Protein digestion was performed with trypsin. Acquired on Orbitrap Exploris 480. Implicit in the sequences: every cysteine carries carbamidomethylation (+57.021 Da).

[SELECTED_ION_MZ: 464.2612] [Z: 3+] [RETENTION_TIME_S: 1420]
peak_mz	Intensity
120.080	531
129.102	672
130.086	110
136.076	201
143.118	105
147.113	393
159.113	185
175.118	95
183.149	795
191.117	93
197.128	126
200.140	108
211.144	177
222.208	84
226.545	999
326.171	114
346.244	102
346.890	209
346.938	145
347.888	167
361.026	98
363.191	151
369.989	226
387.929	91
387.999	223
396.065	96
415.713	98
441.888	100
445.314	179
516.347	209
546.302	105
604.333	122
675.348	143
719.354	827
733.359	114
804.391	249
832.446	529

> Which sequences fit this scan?
FRLEEEAAVAKK
Posterior probability: 99%
Close rivals: none close

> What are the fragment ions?
- y1, 147.113
- y3, 346.244
- y4, 445.314
- y5, 516.347
- b4, 546.302
- b5, 675.348
- b6, 804.391
- y1-18, 129.102
- y1-17, 130.086
- immonium F, 120.080
Looks chimeric with: PIDLQTDK/2 at m/z 465.25, with b2 211.144, b3 326.171, y5 604.333, y6 719.354, y7 832.446